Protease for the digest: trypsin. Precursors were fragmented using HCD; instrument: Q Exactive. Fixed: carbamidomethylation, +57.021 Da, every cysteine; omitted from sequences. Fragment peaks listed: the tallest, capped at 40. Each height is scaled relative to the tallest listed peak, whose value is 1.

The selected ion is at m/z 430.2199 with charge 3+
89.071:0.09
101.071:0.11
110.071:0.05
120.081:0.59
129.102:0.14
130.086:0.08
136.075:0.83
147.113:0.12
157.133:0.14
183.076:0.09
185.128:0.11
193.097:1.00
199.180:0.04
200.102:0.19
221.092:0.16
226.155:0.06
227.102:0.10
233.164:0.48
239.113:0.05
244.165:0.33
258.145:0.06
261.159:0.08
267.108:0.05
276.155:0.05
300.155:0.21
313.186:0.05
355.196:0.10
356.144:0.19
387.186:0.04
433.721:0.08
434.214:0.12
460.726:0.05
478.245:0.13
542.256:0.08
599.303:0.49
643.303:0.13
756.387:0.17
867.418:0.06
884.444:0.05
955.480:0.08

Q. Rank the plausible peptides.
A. GYIAQLTHEEK - 0.90

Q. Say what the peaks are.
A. a2 at 193.097, imm Y at 136.075, AQ internal at 200.102, y6 at 756.387, b2 at 221.092, IA-CO internal at 157.133, y1-H2O at 129.102, y8^2+ at 478.245, y5 at 643.303, y1 at 147.113, imm Q at 101.071, IA internal at 185.128, y8 at 955.480, y4 at 542.256, y1-NH3 at 130.086, y2-H2O at 258.145, y7-NH3 at 867.418, HE internal at 267.108, y7 at 884.444, y2 at 276.155, IAQ internal at 313.186, TH internal at 239.113, imm H at 110.071, y3-H2O at 387.186

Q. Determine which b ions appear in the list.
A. b2.

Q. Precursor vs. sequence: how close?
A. theoretical_mz=430.2226; error=-6.2 ppm.

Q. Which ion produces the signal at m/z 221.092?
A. Assignment for m/z 221.092: b2, i.e. the first 2 residues (GY), charge 1+.